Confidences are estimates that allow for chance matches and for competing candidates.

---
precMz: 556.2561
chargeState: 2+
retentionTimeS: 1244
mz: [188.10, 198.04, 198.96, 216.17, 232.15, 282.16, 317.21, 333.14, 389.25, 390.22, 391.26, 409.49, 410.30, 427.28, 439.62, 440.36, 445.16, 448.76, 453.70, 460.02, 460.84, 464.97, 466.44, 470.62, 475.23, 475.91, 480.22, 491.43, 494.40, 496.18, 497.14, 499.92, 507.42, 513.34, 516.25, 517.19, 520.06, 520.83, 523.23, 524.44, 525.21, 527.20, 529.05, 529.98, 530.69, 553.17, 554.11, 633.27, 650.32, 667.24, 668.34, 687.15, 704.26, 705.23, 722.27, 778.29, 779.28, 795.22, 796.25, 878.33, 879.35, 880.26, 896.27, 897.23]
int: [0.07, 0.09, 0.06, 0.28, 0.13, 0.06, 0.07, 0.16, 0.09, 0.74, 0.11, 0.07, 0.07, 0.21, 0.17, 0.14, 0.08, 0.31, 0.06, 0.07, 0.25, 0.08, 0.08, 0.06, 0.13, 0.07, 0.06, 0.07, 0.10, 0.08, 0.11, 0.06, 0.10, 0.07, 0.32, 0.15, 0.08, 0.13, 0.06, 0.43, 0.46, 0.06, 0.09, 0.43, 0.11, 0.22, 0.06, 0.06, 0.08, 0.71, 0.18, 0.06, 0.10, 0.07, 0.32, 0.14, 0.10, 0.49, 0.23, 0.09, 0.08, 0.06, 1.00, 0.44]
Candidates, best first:
- [+57.0215]-SATQNYGTGR, 60%
Measured neutral mass: 1110.498 Da
Fragment assignments:
m/z 232.15: y2 +GR
m/z 333.14: y3 +T
m/z 390.22: y4 +G
m/z 553.17: y5 +Y
m/z 667.24: y6 +N
m/z 795.22: y7 +Q
m/z 896.27: y8 +T
m/z 448.76: y8^2
m/z 216.17: b2 +[+57.0215]-SA
m/z 317.21: b3 +T
m/z 445.16: b4 +Q
m/z 722.27: b6 +NY
m/z 650.32: y6-NH3
m/z 778.29: y7-NH3
m/z 878.33: y8-H2O
m/z 198.04: b2-H2O
m/z 427.28: b4-H2O
m/z 704.26: b6-H2O
m/z 188.10: a2
m/z 391.26: y4 13C
m/z 554.11: y5 13C
m/z 668.34: y6 13C
m/z 796.25: y7 13C
m/z 897.23: y8 13C

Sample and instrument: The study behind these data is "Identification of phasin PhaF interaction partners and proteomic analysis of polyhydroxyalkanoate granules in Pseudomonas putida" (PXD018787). Species: Pseudomonas putida KT2440. Pull-down eluates or isolated PHA granules run briefly on SDS-PAGE, two gel slices trypsin-digested; nanoLC on Acclaim PepMap C18 (110 min gradient), LTQ-Orbitrap Velos positive mode, top-15 CID. Conditions of this sample: strain: KT2440; material: PHA granules; medium: M63 nitrogen-limited minimal medium with 15 mM sodium octanoate; time: 24 hours; extract: glycerol gradient granule isolation. Proteins were cut into peptides with trypsin. Acquisition: CID on LTQ Orbitrap Velos. Expect fragment mass errors of up to 0.5 m/z.